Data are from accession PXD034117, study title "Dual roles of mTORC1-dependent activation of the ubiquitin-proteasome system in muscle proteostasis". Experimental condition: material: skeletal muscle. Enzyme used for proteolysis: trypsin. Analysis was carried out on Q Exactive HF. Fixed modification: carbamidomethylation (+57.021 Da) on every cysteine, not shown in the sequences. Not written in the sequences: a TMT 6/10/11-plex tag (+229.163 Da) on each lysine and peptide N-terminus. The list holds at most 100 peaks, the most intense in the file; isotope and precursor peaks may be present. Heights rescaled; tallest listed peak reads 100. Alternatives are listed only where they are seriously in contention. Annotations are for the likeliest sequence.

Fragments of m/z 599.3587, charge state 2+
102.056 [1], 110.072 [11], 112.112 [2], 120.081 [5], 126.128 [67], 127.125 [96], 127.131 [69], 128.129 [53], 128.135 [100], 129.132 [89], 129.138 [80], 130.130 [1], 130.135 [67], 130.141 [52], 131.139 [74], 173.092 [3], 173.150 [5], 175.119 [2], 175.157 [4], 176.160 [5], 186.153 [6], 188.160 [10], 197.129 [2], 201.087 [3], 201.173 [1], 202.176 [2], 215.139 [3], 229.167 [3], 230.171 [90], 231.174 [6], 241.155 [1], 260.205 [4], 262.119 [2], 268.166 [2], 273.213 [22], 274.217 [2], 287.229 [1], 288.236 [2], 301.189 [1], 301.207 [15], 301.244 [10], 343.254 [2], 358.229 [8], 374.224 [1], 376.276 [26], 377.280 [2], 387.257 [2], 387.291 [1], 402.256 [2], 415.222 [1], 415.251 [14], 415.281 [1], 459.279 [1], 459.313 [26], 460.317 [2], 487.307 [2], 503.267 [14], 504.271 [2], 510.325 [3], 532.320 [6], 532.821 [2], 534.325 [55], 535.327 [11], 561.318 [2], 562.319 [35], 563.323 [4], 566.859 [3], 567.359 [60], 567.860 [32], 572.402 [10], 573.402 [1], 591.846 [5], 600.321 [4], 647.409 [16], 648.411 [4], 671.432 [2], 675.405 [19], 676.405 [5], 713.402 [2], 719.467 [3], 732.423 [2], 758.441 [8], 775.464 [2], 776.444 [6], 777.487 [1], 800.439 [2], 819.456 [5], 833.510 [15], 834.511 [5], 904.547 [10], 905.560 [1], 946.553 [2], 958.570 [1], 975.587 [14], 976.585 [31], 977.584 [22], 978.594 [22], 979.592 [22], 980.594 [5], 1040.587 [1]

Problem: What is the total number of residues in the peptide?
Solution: Residue count: 7.

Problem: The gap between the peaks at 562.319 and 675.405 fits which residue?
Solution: With a residue mass of 113.084, leucine or isoleucine (L/I) matches the gap of 113.086.

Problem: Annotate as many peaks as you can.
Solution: tag reporter = 128.14, tag reporter = 127.13, cleaved tag = 230.17, tag reporter = 129.13, tag reporter = 129.14, tag reporter = 131.14, tag reporter = 127.13, tag reporter = 130.14, tag reporter = 126.13, parent-CH4SO^2 = 567.36, a4 = 534.33, tag reporter = 128.13, tag reporter = 130.14, b4 = 562.32, parent-CH4SO^2+i = 567.86, y2-CH4SO = 459.31, y1 = 376.28, a1 = 273.21, b5 = 675.41, a5 = 647.41, b1 = 301.21, y6-CH4SO = 833.51, b3 = 415.25, a4+i = 535.33, y3-CH4SO = 572.40, b6-CH4SO = 758.44, b2 = 358.23, cleaved tag+i = 231.17, imm. F = 120.08, b5+i = 676.41, y6-CH4SO+i = 834.51, b4+i = 563.32, a5+i = 648.41, y4-CH4SO = 719.47, y1+i = 377.28, a3 = 387.26, a1+i = 274.22, internal GGF = 262.12, y2-CH4SO+i = 460.32, tag reporter = 130.13, y3-CH4SO+i = 573.40

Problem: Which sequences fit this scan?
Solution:
#1 AGGFLM[+15.9949]K	0.99